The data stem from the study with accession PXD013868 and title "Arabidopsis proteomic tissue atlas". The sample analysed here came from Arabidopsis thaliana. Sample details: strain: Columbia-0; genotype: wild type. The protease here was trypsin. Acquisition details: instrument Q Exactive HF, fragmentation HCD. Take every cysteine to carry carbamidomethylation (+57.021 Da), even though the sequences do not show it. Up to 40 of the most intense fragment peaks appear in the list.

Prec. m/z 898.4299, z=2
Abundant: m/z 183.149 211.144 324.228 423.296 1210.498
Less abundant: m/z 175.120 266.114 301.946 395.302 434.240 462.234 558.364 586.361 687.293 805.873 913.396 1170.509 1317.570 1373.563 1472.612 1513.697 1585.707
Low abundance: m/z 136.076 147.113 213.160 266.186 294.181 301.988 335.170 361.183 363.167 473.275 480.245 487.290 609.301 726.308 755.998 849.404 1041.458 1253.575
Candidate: PILVYPNSGESYDADR - 90%
Modified residues: none
Molecular formula: C79H118N20O28
Explained intensity: 65%
Backbone bonds with an ion: 7 of 15
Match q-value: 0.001
Neutral mass: 1794.845 Da
Residues whose order the peaks leave open: P1-I2, P6-E10, S11-D13, A14-D15
Ions assigned: Y immonium 136.076, y1 175.120, a2 183.149, b2 211.144, internal-LV 213.160, b3 324.228, y3 361.183, a4 395.302, b4 423.296, internal-LVYP 473.275, a5 558.364, b5 586.361, y6 726.308, y11 1210.498, y12 1373.563, y14 1585.707